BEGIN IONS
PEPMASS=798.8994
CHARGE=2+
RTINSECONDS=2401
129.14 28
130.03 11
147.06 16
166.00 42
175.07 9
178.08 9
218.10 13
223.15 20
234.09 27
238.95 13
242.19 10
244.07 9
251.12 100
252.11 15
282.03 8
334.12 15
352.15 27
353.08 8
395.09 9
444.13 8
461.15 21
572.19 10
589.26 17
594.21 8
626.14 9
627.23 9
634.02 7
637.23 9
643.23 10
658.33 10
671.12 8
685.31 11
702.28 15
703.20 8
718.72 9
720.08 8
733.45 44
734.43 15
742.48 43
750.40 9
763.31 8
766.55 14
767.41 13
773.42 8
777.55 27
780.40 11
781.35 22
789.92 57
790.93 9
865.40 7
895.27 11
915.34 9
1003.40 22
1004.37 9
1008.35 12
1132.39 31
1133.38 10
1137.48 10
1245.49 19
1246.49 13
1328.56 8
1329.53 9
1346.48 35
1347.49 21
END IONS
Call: IHTLED(cam)ELQNEAK - likely; or IHTLEDE(cam)LQNEAK - unlikely
Localization is not certain.
Organism: Exaiptasia diaphana
Measured neutral mass: 1595.784 Da
Peaks accounted for under the best match:
| m/z | ion |
|---|---|
| 147.06 | y1 |
| 218.10 | y2 |
| 461.15 | y4 |
| 589.26 | y5 |
| 702.28 | y6 |
| 1003.40 | y8 |
| 1132.39 | y9 |
| 1245.49 | y10 |
| 1346.48 | y11 |
| 742.48 | y12²⁺ |
| 251.12 | b2 |
| 352.15 | b3 |
| 594.21 | b5 |
| 895.27 | b7 |
| 1008.35 | b8 |
| 444.13 | y4-NH3 |
| 572.19 | y5-NH3 |
| 685.31 | y6-NH3 |
| 1328.56 | y11-H2O |
| 1329.53 | y11-NH3 |
| 733.45 | y12-H2O²⁺ |
| 234.09 | b2-NH3 |
| 334.12 | b3-H2O |
| 223.15 | a2 |
| 789.92 | parent-H2O²⁺ |
| 353.08 | b3 iso1 |
| 703.20 | y6 iso1 |
| 1004.37 | y8 iso1 |
| 1133.38 | y9 iso1 |
| 1246.49 | y10 iso1 |
| 1347.49 | y11 iso1 |

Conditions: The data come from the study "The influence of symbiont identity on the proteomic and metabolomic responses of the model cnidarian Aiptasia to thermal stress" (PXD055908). Derived from Exaiptasia diaphana. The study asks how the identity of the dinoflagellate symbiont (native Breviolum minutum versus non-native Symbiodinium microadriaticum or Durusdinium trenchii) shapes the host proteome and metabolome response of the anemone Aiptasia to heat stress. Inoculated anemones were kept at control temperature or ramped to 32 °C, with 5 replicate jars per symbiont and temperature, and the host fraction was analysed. The sample: material: host tissue fraction (symbionts removed). The peptides come from proteins digested with trypsin. Fragmentation was carried out by HCD, with Orbitrap Fusion Lumos as the instrument. Fragment tolerance: 0.5 m/z.